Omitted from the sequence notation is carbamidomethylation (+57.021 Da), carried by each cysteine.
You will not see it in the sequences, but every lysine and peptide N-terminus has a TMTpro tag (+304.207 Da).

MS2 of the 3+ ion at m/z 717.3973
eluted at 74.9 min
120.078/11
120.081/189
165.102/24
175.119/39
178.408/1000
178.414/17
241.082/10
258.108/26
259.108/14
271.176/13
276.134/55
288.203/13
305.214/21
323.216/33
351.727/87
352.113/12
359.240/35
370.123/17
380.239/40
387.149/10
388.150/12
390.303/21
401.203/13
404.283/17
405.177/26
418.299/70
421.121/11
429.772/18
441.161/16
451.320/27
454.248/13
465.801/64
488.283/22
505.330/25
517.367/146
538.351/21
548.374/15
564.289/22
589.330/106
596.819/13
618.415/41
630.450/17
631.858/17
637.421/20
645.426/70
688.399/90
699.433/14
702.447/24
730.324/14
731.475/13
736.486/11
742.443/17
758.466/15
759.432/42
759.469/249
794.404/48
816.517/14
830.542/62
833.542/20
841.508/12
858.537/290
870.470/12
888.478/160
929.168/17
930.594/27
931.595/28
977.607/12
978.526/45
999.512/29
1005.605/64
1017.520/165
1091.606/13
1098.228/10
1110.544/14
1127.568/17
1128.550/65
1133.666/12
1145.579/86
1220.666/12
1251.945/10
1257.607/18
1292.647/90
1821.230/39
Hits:
1. LVQGGVFQEEAVTEALR (confidence 99%)
PTMs: only the fixed ones | Formula: C89[13C]7H157N23[15N]2O30 | Matched intensity: 55% | Bond coverage: 16 of 16 | Source protein: 5-oxoprolinase (OPLAH, O14841) | Protein positions: 886-902 | Protein's organism: Homo sapiens | Stretches of unproven order: none
Peaks accounted for:
175.12,y1 +R
288.20,y2 +L
359.24,y3 +A
488.28,y4 +E
589.33,y5 +T
688.40,y6 +V
759.43,y7 +A
888.48,y8 +E
1017.52,y9 +E
1145.58,y10 +Q
1292.65,y11 +F
418.30,b1 +L
517.37,b2 +V
645.43,b3 +Q
702.45,b4 +G
759.47,b5 +G
858.54,b6 +V
1005.61,b7 +F
1133.67,b8 +Q
271.18,y2-17
870.47,y8-18
999.51,y9-18
1127.57,y10-18
1128.55,y10-17
564.29,y10-18^2
742.44,b5-17
841.51,b6-17
390.30,a1
731.48,a5
830.54,a6
977.61,a7
258.11,internal QE
276.13,internal FQ
387.15,internal QEE
401.20,internal EAVT
405.18,internal FQE
120.08,imm F
305.21,whole tag

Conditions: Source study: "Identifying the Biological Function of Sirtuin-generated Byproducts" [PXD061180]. This one is from Homo sapiens. Conditions of this sample: strain: HCT116; material: cell lysate; extract: soluble fraction after 48-58 °C heat gradient; multiplexed treatments: water control, O-acetyl-ADP-ribose, ADP-ribose, nicotinamide, NAD, AMP (1 mM each). Enzyme: trypsin. Instrument and fragmentation method: Orbitrap Fusion Lumos, HCD.